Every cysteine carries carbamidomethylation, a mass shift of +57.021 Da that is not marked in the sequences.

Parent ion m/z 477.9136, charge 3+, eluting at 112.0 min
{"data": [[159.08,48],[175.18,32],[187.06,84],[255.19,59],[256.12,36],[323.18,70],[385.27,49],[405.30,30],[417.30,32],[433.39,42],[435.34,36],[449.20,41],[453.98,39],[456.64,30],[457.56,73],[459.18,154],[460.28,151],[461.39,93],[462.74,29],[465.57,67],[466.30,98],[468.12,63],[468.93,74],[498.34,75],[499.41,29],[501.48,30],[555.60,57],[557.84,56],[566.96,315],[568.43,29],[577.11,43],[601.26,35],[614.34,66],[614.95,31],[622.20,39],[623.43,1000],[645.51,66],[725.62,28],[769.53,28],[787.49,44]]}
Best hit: DAIKFPDFIHTQ
Est. probability: 75%
Could also be: none
Precursor neutral mass: 1430.719 Da
Assigned peaks:
623.43,y10++
566.96,y9++
459.18,b8-H2O++ or b8-NH3++
187.06,b2
498.34,y4
645.51,y5
385.27,y3
159.08,a2
787.49,b7
499.41,y4 13C

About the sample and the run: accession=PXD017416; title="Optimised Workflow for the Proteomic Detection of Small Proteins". The sample was taken from Bacillus subtilis subsp. subtilis str. 168. Sample conditions: strain: 168 trp+; material: cells; extract: trypsin digest; method: LTQ Orbitrap Elite, CID. enzyme=trypsin. Frag. method: CID. Fragments were measured at unit resolution, so match them within 0.5 m/z.